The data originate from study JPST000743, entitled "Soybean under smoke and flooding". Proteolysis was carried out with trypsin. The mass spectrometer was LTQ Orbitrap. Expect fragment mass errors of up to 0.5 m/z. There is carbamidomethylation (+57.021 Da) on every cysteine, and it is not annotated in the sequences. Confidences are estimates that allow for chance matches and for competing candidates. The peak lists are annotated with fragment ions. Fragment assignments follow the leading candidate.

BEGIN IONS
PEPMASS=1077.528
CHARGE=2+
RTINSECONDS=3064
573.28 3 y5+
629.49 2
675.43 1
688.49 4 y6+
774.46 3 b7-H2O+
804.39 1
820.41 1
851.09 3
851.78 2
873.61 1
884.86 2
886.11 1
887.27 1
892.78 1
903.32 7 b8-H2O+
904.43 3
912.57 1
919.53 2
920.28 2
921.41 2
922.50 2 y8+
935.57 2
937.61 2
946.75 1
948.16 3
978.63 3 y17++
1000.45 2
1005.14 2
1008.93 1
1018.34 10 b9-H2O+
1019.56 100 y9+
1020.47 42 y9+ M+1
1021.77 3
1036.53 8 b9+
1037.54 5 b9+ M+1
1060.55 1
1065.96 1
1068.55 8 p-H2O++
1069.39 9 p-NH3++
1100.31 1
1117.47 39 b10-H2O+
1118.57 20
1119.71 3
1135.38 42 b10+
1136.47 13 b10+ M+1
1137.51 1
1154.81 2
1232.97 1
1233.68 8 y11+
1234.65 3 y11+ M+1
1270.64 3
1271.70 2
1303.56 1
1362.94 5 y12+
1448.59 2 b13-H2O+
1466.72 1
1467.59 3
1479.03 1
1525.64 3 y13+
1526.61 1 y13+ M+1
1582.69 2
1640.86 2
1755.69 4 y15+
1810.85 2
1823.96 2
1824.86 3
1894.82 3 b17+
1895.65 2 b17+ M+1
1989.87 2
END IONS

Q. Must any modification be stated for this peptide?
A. Negative.

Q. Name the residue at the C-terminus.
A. Lysine, written K.

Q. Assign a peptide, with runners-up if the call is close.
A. {"VVSIDDYEDVPAYDELALK": "firm"}